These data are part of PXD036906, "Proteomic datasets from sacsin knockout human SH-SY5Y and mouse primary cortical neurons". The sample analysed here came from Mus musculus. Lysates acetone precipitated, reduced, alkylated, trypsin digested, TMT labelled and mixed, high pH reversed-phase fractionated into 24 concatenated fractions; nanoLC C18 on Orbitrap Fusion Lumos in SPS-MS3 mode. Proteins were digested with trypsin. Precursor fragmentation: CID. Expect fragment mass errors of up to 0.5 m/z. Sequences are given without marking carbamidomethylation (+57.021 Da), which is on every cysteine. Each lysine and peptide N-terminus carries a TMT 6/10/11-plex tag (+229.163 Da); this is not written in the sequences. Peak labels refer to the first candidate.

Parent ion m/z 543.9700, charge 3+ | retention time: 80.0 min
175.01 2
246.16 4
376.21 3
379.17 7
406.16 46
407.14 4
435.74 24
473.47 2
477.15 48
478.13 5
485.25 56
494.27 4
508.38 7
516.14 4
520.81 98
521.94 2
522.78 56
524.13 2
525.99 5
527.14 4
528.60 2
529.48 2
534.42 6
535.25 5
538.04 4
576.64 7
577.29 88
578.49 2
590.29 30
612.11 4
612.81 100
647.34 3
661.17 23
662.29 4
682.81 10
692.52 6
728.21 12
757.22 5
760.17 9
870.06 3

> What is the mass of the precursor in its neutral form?
A neutral mass of 1628.888 Da follows from (m/z − 1.00728) × 3.

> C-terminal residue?
Arginine [R].

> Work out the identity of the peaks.
175.01 is y1 +R, 246.16 is y2 +A, 406.16 is y3 +C, 477.15 is y4 +A, 590.29 is y5 +L, 661.17 is y6 +A, 760.17 is y7 +V, 508.38 is y10(2+) +AAL, 757.22 is b6, 435.74 is b7(2+) +L, 485.25 is b8(2+) +V, 520.81 is b9(2+) +A, 577.29 is b10(2+) +L, 612.81 is b11(2+) +A, 728.21 is b13(2+) +CA, 516.14 is a3, 538.04 is parent-H2O(3+), 407.14 is y3+i, 478.13 is y4+i, 662.29 is y6+i

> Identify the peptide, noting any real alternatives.
ENAAAALVALACAR
Conf.: confident

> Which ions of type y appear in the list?
y1, y2, y3, y4, y5, y6, y7 and y10.